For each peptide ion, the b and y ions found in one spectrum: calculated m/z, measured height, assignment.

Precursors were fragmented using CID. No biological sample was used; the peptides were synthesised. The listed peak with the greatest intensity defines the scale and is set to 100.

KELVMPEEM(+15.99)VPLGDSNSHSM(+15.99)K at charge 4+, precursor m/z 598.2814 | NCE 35
173.418 : 1 "y4(3+)"
186.118 : 1 "b3(2+)"
191.094 : 1 "y3(2+)"
240.443 : 3 "y6(3+)"
258.145 : 9 "b2"
269.454 : 1 "y7(3+)"
294.148 : 3 "y2"
301.173 : 3 "b5(2+)"
303.139 : 1 "y5(2+)"
307.796 : 1 "y8(3+)"
349.699 : 6 "b6(2+)"
360.161 : 2 "y6(2+)"
364.498 : 1 "y10(3+)"
371.229 : 9 "b3"
381.180 : 10 "y3"
396.849 : 100 "y11(3+)"
403.677 : 11 "y7(2+)"
414.220 : 8 "b7(2+)"
429.871 : 16 "y12(3+)"
461.190 : 5 "y8(2+)"
470.297 : 69 "b4"
478.742 : 30 "b8(2+)"
478.883 : 30 "y13(3+)"
489.701 : 41 "y9(2+)"
518.239 : 8 "y4"
521.897 : 42 "y14(3+)"
546.243 : 29 "y10(2+)"
552.259 : 71 "b9(2+)"
601.338 : 11 "b5"
605.271 : 5 "y5"
644.304 : 66 "y12(2+)"
650.320 : 8 "b11(2+)"
670.648 : 3 "b18(3+)"
698.391 : 6 "b6"
699.659 : 6 "b19(3+)"
706.862 : 4 "b12(2+)"
711.660 : 8 "y19(3+)"
717.821 : 77 "y13(2+)"
719.314 : 17 "y6"
735.373 : 9 "b13(2+)"
748.671 : 6 "b20(3+)"
782.343 : 79 "y14(2+)"
792.886 : 5 "b14(2+)"
806.346 : 19 "y7"
827.433 : 20 "b7"
836.402 : 1 "b15(2+)"
846.864 : 9 "y15(2+)"
893.424 : 1 "b16(2+)"
895.390 : 29 "y16(2+)"
921.373 : 3 "y8"
956.476 : 4 "b8"
978.395 : 24 "y9"
1005.469 : 1 "b18(2+)"
1010.445 : 1 "y18(2+)"
1048.985 : 1 "b19(2+)"
1091.479 : 2 "y10"
1103.511 : 6 "b9"
1122.503 : 1 "b20(2+)"
1188.531 : 2 "y11"
1202.580 : 13 "b10"
1287.600 : 1 "y12"

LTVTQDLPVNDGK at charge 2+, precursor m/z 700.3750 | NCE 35
204.134 : 1 "y2"
215.139 : 2 "b2"
314.207 : 1 "b3"
319.161 : 3 "y3"
371.708 : 1 "y7(2+)"
415.255 : 6 "b4"
433.204 : 9 "y4"
493.251 : 3 "y9(2+)"
532.273 : 3 "y5"
543.775 : 11 "y10(2+)"
593.309 : 13 "y11(2+)"
629.325 : 100 "y6"
643.833 : 4 "y12(2+)"
658.341 : 13 "b6"
742.409 : 21 "y7"
771.425 : 19 "b7"
857.436 : 28 "y8"
868.477 : 1 "b8"
967.546 : 7 "b9"
985.495 : 19 "y9"
1081.589 : 2 "b10"
1086.543 : 25 "y10"
1185.611 : 5 "y11"
1196.616 : 9 "b11"
1253.637 : 1 "b12"
1286.659 : 1 "y12"

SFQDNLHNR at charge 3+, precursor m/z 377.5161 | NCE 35
145.085 : 1 "y2(2+)"
175.119 : 4 "y1"
213.614 : 3 "y3(2+)"
235.108 : 100 "b2"
270.156 : 3 "y4(2+)"
289.162 : 9 "y2"
363.166 : 6 "b3"
421.693 : 2 "b7(2+)"
426.221 : 13 "y3"
478.193 : 7 "b4"
478.715 : 5 "b8(2+)"
522.255 : 27 "y8(2+)"
539.305 : 3 "y4"
592.236 : 2 "b5"
653.348 : 4 "y5"
705.320 : 2 "b6"
768.375 : 1 "y6"
896.433 : 1 "y7"

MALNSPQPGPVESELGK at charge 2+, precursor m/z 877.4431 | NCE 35
316.169 : 3 "b3"
317.218 : 3 "y3"
429.732 : 1 "y8(2+)"
430.212 : 5 "b4"
446.261 : 1 "y4"
506.769 : 1 "y10(2+)"
517.244 : 12 "b5"
533.293 : 7 "y5"
614.297 : 1 "b6"
619.325 : 9 "y12(2+)"
662.336 : 13 "y6"
662.841 : 13 "y13(2+)"
719.862 : 9 "y14(2+)"
742.355 : 26 "b7"
761.404 : 1 "y7"
776.404 : 22 "y15(2+)"
811.923 : 3 "y16(2+)"
839.408 : 2 "b8"
858.457 : 11 "y8"
896.429 : 3 "b9"
915.478 : 5 "y9"
993.482 : 1 "b10"
1012.531 : 100 "y10"
1092.551 : 6 "b11"
1140.589 : 2 "y11"
1221.593 : 7 "b12"
1237.642 : 77 "y12"
1308.625 : 2 "b13"
1324.674 : 16 "y13"
1437.668 : 3 "b14"
1438.717 : 4 "y14"
1550.752 : 7 "b15"
1551.801 : 4 "y15"
1607.773 : 2 "b16"

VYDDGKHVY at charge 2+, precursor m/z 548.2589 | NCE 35
182.081 : 8 "y1"
263.139 : 28 "b2"
281.150 : 16 "y2"
302.166 : 1 "y5(2+)"
359.680 : 3 "y6(2+)"
378.166 : 12 "b3"
408.188 : 27 "b7(2+)"
417.193 : 21 "y7(2+)"
418.208 : 13 "y3"
457.722 : 100 "b8(2+)"
493.193 : 10 "b4"
498.725 : 72 "y8(2+)"
550.214 : 1 "b5"
603.325 : 22 "y5"
678.309 : 4 "b6"
718.352 : 23 "y6"
815.368 : 32 "b7"
833.379 : 98 "y7"
914.437 : 13 "b8"
996.442 : 11 "y8"

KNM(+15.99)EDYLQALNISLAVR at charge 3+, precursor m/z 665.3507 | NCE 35
243.145 : 1 "b2"
274.187 : 10 "y2"
345.224 : 21 "y3"
386.737 : 2 "y7(2+)"
390.181 : 1 "b3"
399.160 : 1 "b6(2+)"
443.279 : 3 "y8(2+)"
455.702 : 6 "b7(2+)"
458.309 : 27 "y4"
478.798 : 4 "y9(2+)"
519.223 : 2 "b4"
519.732 : 13 "b8(2+)"
542.827 : 6 "y10(2+)"
545.341 : 73 "y5"
555.250 : 46 "b9(2+)"
599.369 : 3 "y11(2+)"
611.792 : 66 "b10(2+)"
634.250 : 3 "b5"
658.425 : 18 "y6"
668.814 : 3 "b11(2+)"
680.901 : 1 "y12(2+)"
725.356 : 100 "b12(2+)"
738.414 : 1 "y13(2+)"
768.872 : 19 "b13(2+)"
772.468 : 56 "y7"
797.313 : 13 "b6"
802.936 : 2 "y14(2+)"
825.414 : 22 "b14(2+)"
860.932 : 37 "b15(2+)"
876.453 : 1 "y15(2+)"
885.552 : 15 "y8"
910.398 : 85 "b7"
910.467 : 85 "b16(2+)"
933.475 : 2 "y16(2+)"
956.589 : 9 "y9"
1038.456 : 7 "b8"
1084.647 : 2 "y10"
1109.493 : 7 "b9"
1222.577 : 3 "b10"
1336.620 : 1 "b11"
1449.704 : 1 "b12"